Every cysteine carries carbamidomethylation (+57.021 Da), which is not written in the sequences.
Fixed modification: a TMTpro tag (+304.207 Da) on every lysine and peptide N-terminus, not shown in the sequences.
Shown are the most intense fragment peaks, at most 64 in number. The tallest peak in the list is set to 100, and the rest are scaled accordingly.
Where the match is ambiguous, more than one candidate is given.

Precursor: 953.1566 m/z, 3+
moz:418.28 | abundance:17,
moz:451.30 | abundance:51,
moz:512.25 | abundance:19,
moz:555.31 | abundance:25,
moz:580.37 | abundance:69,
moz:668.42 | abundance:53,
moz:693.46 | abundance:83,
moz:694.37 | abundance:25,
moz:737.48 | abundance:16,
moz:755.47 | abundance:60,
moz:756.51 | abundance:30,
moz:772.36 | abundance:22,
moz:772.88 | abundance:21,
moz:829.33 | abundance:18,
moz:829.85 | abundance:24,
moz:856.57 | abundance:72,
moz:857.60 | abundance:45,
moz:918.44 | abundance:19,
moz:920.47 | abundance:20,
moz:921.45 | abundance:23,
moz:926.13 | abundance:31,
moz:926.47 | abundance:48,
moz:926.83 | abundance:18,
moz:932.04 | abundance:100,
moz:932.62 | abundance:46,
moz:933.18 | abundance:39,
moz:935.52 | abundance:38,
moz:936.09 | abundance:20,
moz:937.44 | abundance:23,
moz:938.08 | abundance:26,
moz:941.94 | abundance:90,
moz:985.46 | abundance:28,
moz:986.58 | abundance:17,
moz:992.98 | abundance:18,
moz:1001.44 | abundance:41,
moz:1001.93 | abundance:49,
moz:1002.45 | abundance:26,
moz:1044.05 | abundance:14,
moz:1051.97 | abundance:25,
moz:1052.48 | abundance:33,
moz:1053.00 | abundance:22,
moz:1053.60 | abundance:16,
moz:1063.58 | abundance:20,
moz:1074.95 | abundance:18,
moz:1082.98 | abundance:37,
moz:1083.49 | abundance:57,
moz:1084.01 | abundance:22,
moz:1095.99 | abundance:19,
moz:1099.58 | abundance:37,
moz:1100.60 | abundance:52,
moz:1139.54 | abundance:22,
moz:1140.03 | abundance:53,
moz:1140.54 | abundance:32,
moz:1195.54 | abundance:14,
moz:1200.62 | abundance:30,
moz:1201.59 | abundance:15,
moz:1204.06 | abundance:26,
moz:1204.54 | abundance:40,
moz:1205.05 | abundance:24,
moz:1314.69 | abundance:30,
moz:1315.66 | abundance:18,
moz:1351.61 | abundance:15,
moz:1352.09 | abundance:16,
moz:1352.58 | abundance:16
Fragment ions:
- 451.30: y(1) +K
- 580.37: y(2) +E
- 693.46: y(3) +L
- 856.57: y(4) +Y
- 985.46: y(5) +E
- 1099.58: y(6) +N
- 1314.69: y(8) +NT
- 1052.48: y(15)++
- 1095.99: y(16)++ +S
- 418.28: b(1) +L
- 555.31: b(2) +H
- 668.42: b(3) +I
- 755.47: b(4) +S
- 772.36: b(11)++
- 937.44: b(14)++ +NTN
- 1001.93: b(15)++ +E
- 1083.49: b(16)++ +Y
- 1140.03: b(17)++ +L
- 1204.54: b(18)++ +E
- 737.48: b(4)-H2O
- 921.45: b(6)-H2O
- 829.33: y(11)++ or b(12)++
- 1200.62: y(7) or b(8)
- 694.37: y(3) iso1
- 756.51: b(4) iso1
- 857.60: y(4) iso1
- 986.58: y(5) iso1
- 1315.66: y(8) iso1
Possible peptides: {"LHISPSNM[Oxidation]TNQNTNEYLEK": "99%"}
Modified residues: oxidation on M8
Chemical formula: C110[13C]14H199N29[15N]4O41S
Calculated monoisotopic mass: 2856.4573 Da
Matched intensity: 50%
From protein: Histone deacetylase 1 (HDAC1, Q13547)
Protein positions: 343-361
Order not fixed by the main ion series: P5-Q11, N12-T13

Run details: The sample was taken from Homo sapiens. Digestion protease: trypsin. The fragmentation method was CID. Low-resolution MS/MS; allow 0.5 m/z on fragment masses.